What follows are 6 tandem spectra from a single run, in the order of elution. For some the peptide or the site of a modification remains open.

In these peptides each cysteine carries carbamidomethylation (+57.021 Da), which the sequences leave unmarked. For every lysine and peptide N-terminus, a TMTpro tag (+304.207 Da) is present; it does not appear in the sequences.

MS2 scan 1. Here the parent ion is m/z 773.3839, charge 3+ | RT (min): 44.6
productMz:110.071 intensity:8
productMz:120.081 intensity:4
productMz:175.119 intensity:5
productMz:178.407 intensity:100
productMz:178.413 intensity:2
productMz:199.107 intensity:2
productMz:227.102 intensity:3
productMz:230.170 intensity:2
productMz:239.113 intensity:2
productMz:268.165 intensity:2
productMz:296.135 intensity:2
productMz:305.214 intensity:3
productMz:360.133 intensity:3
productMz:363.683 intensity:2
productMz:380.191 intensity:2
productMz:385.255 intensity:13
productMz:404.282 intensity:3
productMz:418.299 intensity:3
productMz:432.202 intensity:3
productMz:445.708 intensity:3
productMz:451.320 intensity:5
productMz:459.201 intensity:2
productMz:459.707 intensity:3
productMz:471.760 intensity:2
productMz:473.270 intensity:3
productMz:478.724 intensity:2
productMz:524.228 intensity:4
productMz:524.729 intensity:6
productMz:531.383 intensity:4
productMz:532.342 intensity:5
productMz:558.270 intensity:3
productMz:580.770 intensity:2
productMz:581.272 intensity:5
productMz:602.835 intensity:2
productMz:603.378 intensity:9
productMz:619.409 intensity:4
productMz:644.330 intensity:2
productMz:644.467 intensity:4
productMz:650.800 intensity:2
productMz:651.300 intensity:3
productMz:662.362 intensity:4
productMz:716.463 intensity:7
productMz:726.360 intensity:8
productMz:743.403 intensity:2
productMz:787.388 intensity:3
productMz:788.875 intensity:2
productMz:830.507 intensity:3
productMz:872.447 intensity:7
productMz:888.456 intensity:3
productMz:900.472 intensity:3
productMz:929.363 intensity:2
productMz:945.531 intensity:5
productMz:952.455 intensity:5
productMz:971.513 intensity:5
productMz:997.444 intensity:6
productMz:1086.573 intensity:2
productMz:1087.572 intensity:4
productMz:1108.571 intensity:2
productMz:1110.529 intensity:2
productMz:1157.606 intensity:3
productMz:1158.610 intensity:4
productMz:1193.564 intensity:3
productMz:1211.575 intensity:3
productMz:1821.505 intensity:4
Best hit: SDHGGCELASVLQLNPCR via the M+1 peak
ID confidence: 0.90
Mods: only the fixed ones | Calculated mass: 2316.1275 Da | Species: Homo sapiens
Peak labels:
productMz:110.071 intensity:8 id:imm H
productMz:120.081 intensity:4 id:unassigned
productMz:175.119 intensity:5 id:y1
productMz:178.407 intensity:100 id:unassigned
productMz:178.413 intensity:2 id:unassigned
productMz:199.107 intensity:2 id:unassigned
productMz:227.102 intensity:3 id:unassigned
productMz:230.170 intensity:2 id:unassigned
productMz:239.113 intensity:2 id:unassigned
productMz:268.165 intensity:2 id:unassigned
productMz:296.135 intensity:2 id:unassigned
productMz:305.214 intensity:3 id:intact tag
productMz:360.133 intensity:3 id:unassigned
productMz:363.683 intensity:2 id:unassigned
productMz:380.191 intensity:2 id:unassigned
productMz:385.255 intensity:13 id:unassigned
productMz:404.282 intensity:3 id:unassigned
productMz:418.299 intensity:3 id:unassigned
productMz:432.202 intensity:3 id:y3
productMz:445.708 intensity:3 id:unassigned
productMz:451.320 intensity:5 id:unassigned
productMz:459.201 intensity:2 id:unassigned
productMz:459.707 intensity:3 id:b6(2+)
productMz:471.760 intensity:2 id:unassigned
productMz:473.270 intensity:3 id:unassigned
productMz:478.724 intensity:2 id:unassigned
productMz:524.228 intensity:4 id:b7(2+)
productMz:524.729 intensity:6 id:b7(2+) iso1
productMz:531.383 intensity:4 id:unassigned
productMz:532.342 intensity:5 id:unassigned
productMz:558.270 intensity:3 id:unassigned
productMz:580.770 intensity:2 id:b8(2+)
productMz:581.272 intensity:5 id:b8(2+) iso1
productMz:602.835 intensity:2 id:unassigned
productMz:603.378 intensity:9 id:unassigned
productMz:619.409 intensity:4 id:unassigned
productMz:644.330 intensity:2 id:b3
productMz:644.467 intensity:4 id:unassigned
productMz:650.800 intensity:2 id:b10-18(2+)
productMz:651.300 intensity:3 id:b10-18(2+) iso1
productMz:662.362 intensity:4 id:unassigned
productMz:716.463 intensity:7 id:unassigned
productMz:726.360 intensity:8 id:unassigned
productMz:743.403 intensity:2 id:unassigned
productMz:787.388 intensity:3 id:y6
productMz:788.875 intensity:2 id:unassigned
productMz:830.507 intensity:3 id:unassigned
productMz:872.447 intensity:7 id:unassigned
productMz:888.456 intensity:3 id:unassigned
productMz:900.472 intensity:3 id:y7
productMz:929.363 intensity:2 id:unassigned
productMz:945.531 intensity:5 id:unassigned
productMz:952.455 intensity:5 id:unassigned
productMz:971.513 intensity:5 id:unassigned
productMz:997.444 intensity:6 id:unassigned
productMz:1086.573 intensity:2 id:y9
productMz:1087.572 intensity:4 id:y9 iso1
productMz:1108.571 intensity:2 id:unassigned
productMz:1110.529 intensity:2 id:unassigned
productMz:1157.606 intensity:3 id:y10
productMz:1158.610 intensity:4 id:y10 iso1
productMz:1193.564 intensity:3 id:unassigned
productMz:1211.575 intensity:3 id:unassigned
productMz:1821.505 intensity:4 id:unassigned

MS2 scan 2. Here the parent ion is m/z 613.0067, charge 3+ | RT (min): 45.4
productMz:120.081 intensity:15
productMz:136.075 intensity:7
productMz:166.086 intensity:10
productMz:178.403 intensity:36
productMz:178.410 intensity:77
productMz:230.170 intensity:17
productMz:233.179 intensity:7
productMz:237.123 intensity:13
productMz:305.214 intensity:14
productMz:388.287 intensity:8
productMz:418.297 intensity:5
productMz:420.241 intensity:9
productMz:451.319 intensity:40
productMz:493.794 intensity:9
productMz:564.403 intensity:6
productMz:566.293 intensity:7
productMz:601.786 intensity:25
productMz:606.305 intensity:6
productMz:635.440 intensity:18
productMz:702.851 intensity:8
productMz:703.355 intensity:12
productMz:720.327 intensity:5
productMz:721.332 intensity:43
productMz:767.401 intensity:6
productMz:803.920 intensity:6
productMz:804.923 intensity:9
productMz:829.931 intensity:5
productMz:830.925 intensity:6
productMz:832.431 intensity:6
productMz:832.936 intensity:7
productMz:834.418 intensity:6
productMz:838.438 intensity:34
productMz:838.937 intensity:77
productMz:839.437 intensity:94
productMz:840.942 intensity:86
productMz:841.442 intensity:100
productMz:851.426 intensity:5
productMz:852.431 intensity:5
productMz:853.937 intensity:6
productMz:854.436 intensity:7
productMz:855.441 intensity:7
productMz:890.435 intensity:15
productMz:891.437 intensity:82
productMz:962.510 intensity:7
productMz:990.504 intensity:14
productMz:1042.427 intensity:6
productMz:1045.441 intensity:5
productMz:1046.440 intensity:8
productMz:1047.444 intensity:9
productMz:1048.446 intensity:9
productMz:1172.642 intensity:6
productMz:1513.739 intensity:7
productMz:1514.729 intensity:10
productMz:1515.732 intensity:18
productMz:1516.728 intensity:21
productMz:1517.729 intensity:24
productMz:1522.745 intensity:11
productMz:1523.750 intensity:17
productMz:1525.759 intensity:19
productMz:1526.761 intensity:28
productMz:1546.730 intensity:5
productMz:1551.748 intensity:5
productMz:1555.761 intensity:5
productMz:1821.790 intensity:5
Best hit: CTVGEITDALK, carrying a sodium ion in place of a proton (+21.982 Da) at an undetermined site
ID confidence: 0.40
Lower-ranked matches: something unlisted (prob. 0.60)
Peak labels:
productMz:120.081 intensity:15 id:unassigned
productMz:136.075 intensity:7 id:unassigned
productMz:166.086 intensity:10 id:unassigned
productMz:178.403 intensity:36 id:unassigned
productMz:178.410 intensity:77 id:unassigned
productMz:230.170 intensity:17 id:unassigned
productMz:233.179 intensity:7 id:unassigned
productMz:237.123 intensity:13 id:unassigned
productMz:305.214 intensity:14 id:intact tag
productMz:388.287 intensity:8 id:unassigned
productMz:418.297 intensity:5 id:unassigned
productMz:420.241 intensity:9 id:unassigned
productMz:451.319 intensity:40 id:y1
productMz:493.794 intensity:9 id:y6(2+)
productMz:564.403 intensity:6 id:y2
productMz:566.293 intensity:7 id:b2
productMz:601.786 intensity:25 id:unassigned
productMz:606.305 intensity:6 id:unassigned
productMz:635.440 intensity:18 id:y3
productMz:702.851 intensity:8 id:unassigned
productMz:703.355 intensity:12 id:unassigned
productMz:720.327 intensity:5 id:unassigned
productMz:721.332 intensity:43 id:unassigned
productMz:767.401 intensity:6 id:unassigned
productMz:803.920 intensity:6 id:unassigned
productMz:804.923 intensity:9 id:unassigned
productMz:829.931 intensity:5 id:unassigned
productMz:830.925 intensity:6 id:unassigned
productMz:832.431 intensity:6 id:unassigned
productMz:832.936 intensity:7 id:unassigned
productMz:834.418 intensity:6 id:unassigned
productMz:838.438 intensity:34 id:unassigned
productMz:838.937 intensity:77 id:unassigned
productMz:839.437 intensity:94 id:unassigned
productMz:840.942 intensity:86 id:unassigned
productMz:841.442 intensity:100 id:unassigned
productMz:851.426 intensity:5 id:b5
productMz:852.431 intensity:5 id:b5 iso1
productMz:853.937 intensity:6 id:unassigned
productMz:854.436 intensity:7 id:unassigned
productMz:855.441 intensity:7 id:unassigned
productMz:890.435 intensity:15 id:unassigned
productMz:891.437 intensity:82 id:unassigned
productMz:962.510 intensity:7 id:unassigned
productMz:990.504 intensity:14 id:unassigned
productMz:1042.427 intensity:6 id:unassigned
productMz:1045.441 intensity:5 id:unassigned
productMz:1046.440 intensity:8 id:unassigned
productMz:1047.444 intensity:9 id:unassigned
productMz:1048.446 intensity:9 id:unassigned
productMz:1172.642 intensity:6 id:y8
productMz:1513.739 intensity:7 id:unassigned
productMz:1514.729 intensity:10 id:unassigned
productMz:1515.732 intensity:18 id:unassigned
productMz:1516.728 intensity:21 id:unassigned
productMz:1517.729 intensity:24 id:unassigned
productMz:1522.745 intensity:11 id:unassigned
productMz:1523.750 intensity:17 id:unassigned
productMz:1525.759 intensity:19 id:unassigned
productMz:1526.761 intensity:28 id:unassigned
productMz:1546.730 intensity:5 id:unassigned
productMz:1551.748 intensity:5 id:unassigned
productMz:1555.761 intensity:5 id:unassigned
productMz:1821.790 intensity:5 id:unassigned

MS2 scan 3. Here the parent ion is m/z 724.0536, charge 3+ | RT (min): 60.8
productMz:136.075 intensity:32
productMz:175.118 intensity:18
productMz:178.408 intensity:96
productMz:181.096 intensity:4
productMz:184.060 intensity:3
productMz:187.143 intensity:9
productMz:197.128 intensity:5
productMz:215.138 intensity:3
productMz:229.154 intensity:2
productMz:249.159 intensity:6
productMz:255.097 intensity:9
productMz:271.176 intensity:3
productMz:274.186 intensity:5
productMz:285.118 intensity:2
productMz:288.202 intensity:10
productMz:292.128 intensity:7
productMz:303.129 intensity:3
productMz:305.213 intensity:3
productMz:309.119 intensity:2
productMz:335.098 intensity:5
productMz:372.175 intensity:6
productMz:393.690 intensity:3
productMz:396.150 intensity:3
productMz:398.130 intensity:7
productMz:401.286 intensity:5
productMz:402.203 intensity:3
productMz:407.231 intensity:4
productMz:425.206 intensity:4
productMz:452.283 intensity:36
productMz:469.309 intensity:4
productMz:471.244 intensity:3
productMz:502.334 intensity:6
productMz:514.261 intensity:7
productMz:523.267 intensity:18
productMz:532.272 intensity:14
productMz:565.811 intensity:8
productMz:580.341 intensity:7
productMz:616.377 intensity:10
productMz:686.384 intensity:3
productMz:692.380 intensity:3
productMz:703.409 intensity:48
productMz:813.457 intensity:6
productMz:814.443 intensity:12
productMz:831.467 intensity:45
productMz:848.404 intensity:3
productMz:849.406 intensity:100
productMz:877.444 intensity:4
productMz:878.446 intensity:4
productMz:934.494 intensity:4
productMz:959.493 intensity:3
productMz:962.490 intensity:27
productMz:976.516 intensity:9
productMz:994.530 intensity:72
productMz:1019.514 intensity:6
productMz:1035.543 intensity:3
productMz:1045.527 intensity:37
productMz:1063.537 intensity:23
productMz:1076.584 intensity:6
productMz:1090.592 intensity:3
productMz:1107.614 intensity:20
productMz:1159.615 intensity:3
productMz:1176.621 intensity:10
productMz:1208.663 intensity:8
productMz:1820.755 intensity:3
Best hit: FQDGD[Dehydrated]LTLYQSNTILR
ID confidence: 0.45
Lower-ranked matches: FQD[Dehydrated]GDLTLYQSNTILR (prob. 0.45)
Localization is not certain.
Species: Homo sapiens
Peak labels, assuming the first:
productMz:136.075 intensity:32 id:imm Y
productMz:175.118 intensity:18 id:y1
productMz:178.408 intensity:96 id:unassigned
productMz:181.096 intensity:4 id:unassigned
productMz:184.060 intensity:3 id:unassigned
productMz:187.143 intensity:9 id:int LT-28
productMz:197.128 intensity:5 id:int LT-18
productMz:215.138 intensity:3 id:int LT
productMz:229.154 intensity:2 id:unassigned
productMz:249.159 intensity:6 id:unassigned
productMz:255.097 intensity:9 id:unassigned
productMz:271.176 intensity:3 id:y2-17
productMz:274.186 intensity:5 id:unassigned
productMz:285.118 intensity:2 id:int SNT-18
productMz:288.202 intensity:10 id:y2
productMz:292.128 intensity:7 id:int YQ
productMz:303.129 intensity:3 id:int SNT
productMz:305.213 intensity:3 id:intact tag
productMz:309.119 intensity:2 id:unassigned
productMz:335.098 intensity:5 id:unassigned
productMz:372.175 intensity:6 id:unassigned
productMz:393.690 intensity:3 id:unassigned
productMz:396.150 intensity:3 id:unassigned
productMz:398.130 intensity:7 id:int QDGD[Dehydrated]
productMz:401.286 intensity:5 id:y3
productMz:402.203 intensity:3 id:unassigned
productMz:407.231 intensity:4 id:y7-18(2+)
productMz:425.206 intensity:4 id:unassigned
productMz:452.283 intensity:36 id:b1
productMz:469.309 intensity:4 id:unassigned
productMz:471.244 intensity:3 id:unassigned
productMz:502.334 intensity:6 id:y4
productMz:514.261 intensity:7 id:unassigned
productMz:523.267 intensity:18 id:unassigned
productMz:532.272 intensity:14 id:unassigned
productMz:565.811 intensity:8 id:unassigned
productMz:580.341 intensity:7 id:b2
productMz:616.377 intensity:10 id:y5
productMz:686.384 intensity:3 id:y6-17
productMz:692.380 intensity:3 id:unassigned
productMz:703.409 intensity:48 id:y6
productMz:813.457 intensity:6 id:y7-18
productMz:814.443 intensity:12 id:y7-17
productMz:831.467 intensity:45 id:y7
productMz:848.404 intensity:3 id:unassigned
productMz:849.406 intensity:100 id:b5
productMz:877.444 intensity:4 id:unassigned
productMz:878.446 intensity:4 id:unassigned
productMz:934.494 intensity:4 id:a6
productMz:959.493 intensity:3 id:unassigned
productMz:962.490 intensity:27 id:b6
productMz:976.516 intensity:9 id:y8-18
productMz:994.530 intensity:72 id:y8
productMz:1019.514 intensity:6 id:unassigned
productMz:1035.543 intensity:3 id:a7
productMz:1045.527 intensity:37 id:b7-18
productMz:1063.537 intensity:23 id:b7
productMz:1076.584 intensity:6 id:unassigned
productMz:1090.592 intensity:3 id:y9-17
productMz:1107.614 intensity:20 id:y9
productMz:1159.615 intensity:3 id:unassigned
productMz:1176.621 intensity:10 id:b8
productMz:1208.663 intensity:8 id:y10
productMz:1820.755 intensity:3 id:unassigned

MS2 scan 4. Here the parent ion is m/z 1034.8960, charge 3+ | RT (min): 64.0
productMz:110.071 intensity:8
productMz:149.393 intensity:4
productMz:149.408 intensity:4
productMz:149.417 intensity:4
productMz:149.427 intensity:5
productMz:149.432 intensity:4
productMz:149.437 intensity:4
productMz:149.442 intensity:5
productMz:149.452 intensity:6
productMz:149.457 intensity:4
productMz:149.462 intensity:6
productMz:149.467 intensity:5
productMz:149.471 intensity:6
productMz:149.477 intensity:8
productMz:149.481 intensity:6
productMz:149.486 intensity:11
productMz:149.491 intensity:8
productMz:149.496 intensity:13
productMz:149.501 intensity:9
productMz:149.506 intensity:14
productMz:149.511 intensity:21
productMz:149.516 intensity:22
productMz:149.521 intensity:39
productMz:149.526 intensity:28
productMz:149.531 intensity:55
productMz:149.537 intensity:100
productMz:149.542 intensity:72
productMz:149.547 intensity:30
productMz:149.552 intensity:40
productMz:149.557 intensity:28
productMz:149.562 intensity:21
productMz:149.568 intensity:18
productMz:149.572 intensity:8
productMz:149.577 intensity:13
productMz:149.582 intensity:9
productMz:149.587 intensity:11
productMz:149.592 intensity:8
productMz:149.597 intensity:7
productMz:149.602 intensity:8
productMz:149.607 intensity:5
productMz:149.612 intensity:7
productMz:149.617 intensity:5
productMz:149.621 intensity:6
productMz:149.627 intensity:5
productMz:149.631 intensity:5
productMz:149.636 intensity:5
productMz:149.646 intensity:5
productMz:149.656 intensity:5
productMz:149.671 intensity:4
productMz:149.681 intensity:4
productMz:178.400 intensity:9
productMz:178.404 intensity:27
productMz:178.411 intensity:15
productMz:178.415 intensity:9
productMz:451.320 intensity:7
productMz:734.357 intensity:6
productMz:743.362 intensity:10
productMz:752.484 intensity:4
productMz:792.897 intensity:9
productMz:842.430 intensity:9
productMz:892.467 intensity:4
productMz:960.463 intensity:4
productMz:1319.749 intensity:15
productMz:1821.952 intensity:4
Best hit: YTEFDSTVTHVVVPGDAVQSTLK via the M+1 peak
ID confidence: 0.65
Lower-ranked matches: something unlisted (prob. 0.35)
Peak labels:
productMz:110.071 intensity:8 id:imm H
productMz:149.393 intensity:4 id:unassigned
productMz:149.408 intensity:4 id:unassigned
productMz:149.417 intensity:4 id:unassigned
productMz:149.427 intensity:5 id:unassigned
productMz:149.432 intensity:4 id:unassigned
productMz:149.437 intensity:4 id:unassigned
productMz:149.442 intensity:5 id:unassigned
productMz:149.452 intensity:6 id:unassigned
productMz:149.457 intensity:4 id:unassigned
productMz:149.462 intensity:6 id:unassigned
productMz:149.467 intensity:5 id:unassigned
productMz:149.471 intensity:6 id:unassigned
productMz:149.477 intensity:8 id:unassigned
productMz:149.481 intensity:6 id:unassigned
productMz:149.486 intensity:11 id:unassigned
productMz:149.491 intensity:8 id:unassigned
productMz:149.496 intensity:13 id:unassigned
productMz:149.501 intensity:9 id:unassigned
productMz:149.506 intensity:14 id:unassigned
productMz:149.511 intensity:21 id:unassigned
productMz:149.516 intensity:22 id:unassigned
productMz:149.521 intensity:39 id:unassigned
productMz:149.526 intensity:28 id:unassigned
productMz:149.531 intensity:55 id:unassigned
productMz:149.537 intensity:100 id:unassigned
productMz:149.542 intensity:72 id:unassigned
productMz:149.547 intensity:30 id:unassigned
productMz:149.552 intensity:40 id:unassigned
productMz:149.557 intensity:28 id:unassigned
productMz:149.562 intensity:21 id:unassigned
productMz:149.568 intensity:18 id:unassigned
productMz:149.572 intensity:8 id:unassigned
productMz:149.577 intensity:13 id:unassigned
productMz:149.582 intensity:9 id:unassigned
productMz:149.587 intensity:11 id:unassigned
productMz:149.592 intensity:8 id:unassigned
productMz:149.597 intensity:7 id:unassigned
productMz:149.602 intensity:8 id:unassigned
productMz:149.607 intensity:5 id:unassigned
productMz:149.612 intensity:7 id:unassigned
productMz:149.617 intensity:5 id:unassigned
productMz:149.621 intensity:6 id:unassigned
productMz:149.627 intensity:5 id:unassigned
productMz:149.631 intensity:5 id:unassigned
productMz:149.636 intensity:5 id:unassigned
productMz:149.646 intensity:5 id:unassigned
productMz:149.656 intensity:5 id:unassigned
productMz:149.671 intensity:4 id:unassigned
productMz:149.681 intensity:4 id:unassigned
productMz:178.400 intensity:9 id:unassigned
productMz:178.404 intensity:27 id:unassigned
productMz:178.411 intensity:15 id:unassigned
productMz:178.415 intensity:9 id:unassigned
productMz:451.320 intensity:7 id:y1
productMz:734.357 intensity:6 id:b10-18(2+)
productMz:743.362 intensity:10 id:b10(2+)
productMz:752.484 intensity:4 id:y4
productMz:792.897 intensity:9 id:b11(2+)
productMz:842.430 intensity:9 id:b12(2+)
productMz:892.467 intensity:4 id:unassigned
productMz:960.463 intensity:4 id:b5
productMz:1319.749 intensity:15 id:y10
productMz:1821.952 intensity:4 id:unassigned

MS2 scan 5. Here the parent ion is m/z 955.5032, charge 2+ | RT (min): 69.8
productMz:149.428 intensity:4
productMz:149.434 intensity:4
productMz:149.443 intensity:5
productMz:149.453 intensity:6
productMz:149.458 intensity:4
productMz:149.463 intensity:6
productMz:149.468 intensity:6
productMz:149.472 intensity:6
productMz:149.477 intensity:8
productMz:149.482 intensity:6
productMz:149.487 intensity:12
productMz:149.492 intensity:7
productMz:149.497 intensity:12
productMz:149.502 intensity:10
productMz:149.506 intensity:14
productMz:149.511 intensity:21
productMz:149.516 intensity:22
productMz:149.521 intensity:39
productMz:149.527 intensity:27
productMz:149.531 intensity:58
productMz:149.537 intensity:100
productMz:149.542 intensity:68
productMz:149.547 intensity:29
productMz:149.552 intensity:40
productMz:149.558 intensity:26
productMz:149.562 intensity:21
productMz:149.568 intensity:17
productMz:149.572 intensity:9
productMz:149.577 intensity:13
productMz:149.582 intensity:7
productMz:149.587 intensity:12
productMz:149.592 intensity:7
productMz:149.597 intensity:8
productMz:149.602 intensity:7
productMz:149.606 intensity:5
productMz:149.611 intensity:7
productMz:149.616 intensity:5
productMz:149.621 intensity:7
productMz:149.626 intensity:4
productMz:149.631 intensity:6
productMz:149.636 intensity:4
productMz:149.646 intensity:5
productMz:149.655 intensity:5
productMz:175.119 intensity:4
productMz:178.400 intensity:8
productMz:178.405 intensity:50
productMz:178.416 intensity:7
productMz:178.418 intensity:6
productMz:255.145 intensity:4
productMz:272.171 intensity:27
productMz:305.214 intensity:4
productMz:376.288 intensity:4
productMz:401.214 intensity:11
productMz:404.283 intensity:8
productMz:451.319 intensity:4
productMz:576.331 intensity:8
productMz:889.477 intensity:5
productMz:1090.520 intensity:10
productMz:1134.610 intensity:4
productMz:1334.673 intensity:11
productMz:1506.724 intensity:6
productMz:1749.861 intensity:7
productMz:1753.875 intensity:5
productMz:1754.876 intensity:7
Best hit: VGDQVW[Dioxidation]LFIDEPR
ID confidence: 0.40
Lower-ranked matches: something unlisted (prob. 0.60)
Peak labels:
productMz:149.428 intensity:4 id:unassigned
productMz:149.434 intensity:4 id:unassigned
productMz:149.443 intensity:5 id:unassigned
productMz:149.453 intensity:6 id:unassigned
productMz:149.458 intensity:4 id:unassigned
productMz:149.463 intensity:6 id:unassigned
productMz:149.468 intensity:6 id:unassigned
productMz:149.472 intensity:6 id:unassigned
productMz:149.477 intensity:8 id:unassigned
productMz:149.482 intensity:6 id:unassigned
productMz:149.487 intensity:12 id:unassigned
productMz:149.492 intensity:7 id:unassigned
productMz:149.497 intensity:12 id:unassigned
productMz:149.502 intensity:10 id:unassigned
productMz:149.506 intensity:14 id:unassigned
productMz:149.511 intensity:21 id:unassigned
productMz:149.516 intensity:22 id:unassigned
productMz:149.521 intensity:39 id:unassigned
productMz:149.527 intensity:27 id:unassigned
productMz:149.531 intensity:58 id:unassigned
productMz:149.537 intensity:100 id:unassigned
productMz:149.542 intensity:68 id:unassigned
productMz:149.547 intensity:29 id:unassigned
productMz:149.552 intensity:40 id:unassigned
productMz:149.558 intensity:26 id:unassigned
productMz:149.562 intensity:21 id:unassigned
productMz:149.568 intensity:17 id:unassigned
productMz:149.572 intensity:9 id:unassigned
productMz:149.577 intensity:13 id:unassigned
productMz:149.582 intensity:7 id:unassigned
productMz:149.587 intensity:12 id:unassigned
productMz:149.592 intensity:7 id:unassigned
productMz:149.597 intensity:8 id:unassigned
productMz:149.602 intensity:7 id:unassigned
productMz:149.606 intensity:5 id:unassigned
productMz:149.611 intensity:7 id:unassigned
productMz:149.616 intensity:5 id:unassigned
productMz:149.621 intensity:7 id:unassigned
productMz:149.626 intensity:4 id:unassigned
productMz:149.631 intensity:6 id:unassigned
productMz:149.636 intensity:4 id:unassigned
productMz:149.646 intensity:5 id:unassigned
productMz:149.655 intensity:5 id:unassigned
productMz:175.119 intensity:4 id:y1
productMz:178.400 intensity:8 id:unassigned
productMz:178.405 intensity:50 id:unassigned
productMz:178.416 intensity:7 id:unassigned
productMz:178.418 intensity:6 id:unassigned
productMz:255.145 intensity:4 id:y2-17
productMz:272.171 intensity:27 id:y2
productMz:305.214 intensity:4 id:intact tag
productMz:376.288 intensity:4 id:a1
productMz:401.214 intensity:11 id:y3
productMz:404.283 intensity:8 id:b1
productMz:451.319 intensity:4 id:unassigned
productMz:576.331 intensity:8 id:b3
productMz:889.477 intensity:5 id:y7
productMz:1090.520 intensity:10 id:y8-17
productMz:1134.610 intensity:4 id:b7
productMz:1334.673 intensity:11 id:y10
productMz:1506.724 intensity:6 id:y12
productMz:1749.861 intensity:7 id:unassigned
productMz:1753.875 intensity:5 id:unassigned
productMz:1754.876 intensity:7 id:unassigned

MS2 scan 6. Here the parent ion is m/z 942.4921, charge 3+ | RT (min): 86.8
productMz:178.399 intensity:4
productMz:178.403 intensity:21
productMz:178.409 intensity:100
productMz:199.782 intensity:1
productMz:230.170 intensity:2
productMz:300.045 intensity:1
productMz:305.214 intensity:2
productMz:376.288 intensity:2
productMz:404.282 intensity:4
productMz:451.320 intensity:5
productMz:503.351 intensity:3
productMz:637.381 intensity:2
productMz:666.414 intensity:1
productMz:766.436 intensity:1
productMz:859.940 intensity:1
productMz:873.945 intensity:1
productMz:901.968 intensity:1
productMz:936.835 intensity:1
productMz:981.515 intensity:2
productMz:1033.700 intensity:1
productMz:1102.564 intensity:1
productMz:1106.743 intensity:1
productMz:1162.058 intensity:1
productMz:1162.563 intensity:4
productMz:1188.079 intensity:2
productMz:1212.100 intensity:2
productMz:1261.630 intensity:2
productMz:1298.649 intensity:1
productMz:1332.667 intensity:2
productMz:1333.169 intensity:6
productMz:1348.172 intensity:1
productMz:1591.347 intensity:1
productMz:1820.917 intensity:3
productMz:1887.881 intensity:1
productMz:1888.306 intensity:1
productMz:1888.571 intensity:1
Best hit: unidentified

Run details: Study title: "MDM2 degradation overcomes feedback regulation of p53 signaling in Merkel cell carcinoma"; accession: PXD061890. Derived from Homo sapiens. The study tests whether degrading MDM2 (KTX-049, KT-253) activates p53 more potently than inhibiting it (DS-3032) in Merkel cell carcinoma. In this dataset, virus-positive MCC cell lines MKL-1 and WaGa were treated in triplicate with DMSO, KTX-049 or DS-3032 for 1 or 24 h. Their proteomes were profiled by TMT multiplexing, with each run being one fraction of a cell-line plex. Digestion of the proteins employed trypsin. The measurements used Orbitrap Fusion Lumos as the mass spectrometer and HCD for fragmentation.